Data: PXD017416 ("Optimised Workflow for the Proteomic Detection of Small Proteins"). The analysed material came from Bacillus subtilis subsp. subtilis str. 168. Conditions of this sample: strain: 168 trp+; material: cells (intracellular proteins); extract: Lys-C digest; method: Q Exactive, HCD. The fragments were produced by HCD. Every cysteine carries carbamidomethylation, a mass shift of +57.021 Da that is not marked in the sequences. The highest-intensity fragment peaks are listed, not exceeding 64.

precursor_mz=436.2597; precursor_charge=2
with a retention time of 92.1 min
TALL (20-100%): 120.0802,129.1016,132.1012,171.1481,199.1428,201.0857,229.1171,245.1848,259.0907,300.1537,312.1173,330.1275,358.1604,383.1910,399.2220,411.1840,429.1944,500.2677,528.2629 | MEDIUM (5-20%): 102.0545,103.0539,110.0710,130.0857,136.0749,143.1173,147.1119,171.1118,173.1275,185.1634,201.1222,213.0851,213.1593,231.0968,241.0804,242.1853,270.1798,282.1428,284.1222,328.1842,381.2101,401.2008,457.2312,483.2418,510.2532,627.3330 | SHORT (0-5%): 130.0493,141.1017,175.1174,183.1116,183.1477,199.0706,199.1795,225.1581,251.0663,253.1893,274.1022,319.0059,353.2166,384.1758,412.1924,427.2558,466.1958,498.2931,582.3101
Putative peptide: VVEEAVII
Match probability: 0.99
Mods: none
Molecular formula: C40H70N8O13
Mass error: -1.6 ppm
Explained intensity: 52%
Peptide ends: one end was not made by the enzyme
Order not shown by the fragments: none
Ions assigned: 132.1012 y1, 429.1944 internal VEEA, 330.1275 internal EEA, 528.2629 b5, 171.1481 a2, 199.1428 b2, 312.1173 internal EEA-H2O, 358.1604 internal VEE, 300.1537 internal EAV, 500.2677 a5, 245.1848 y2, 102.0545 imm(E), 457.2312 b4, 328.1842 b3, 510.2532 b5-H2O, 627.3330 b6, 282.1428 internal EAV-H2O, 427.2558 p-H2O^2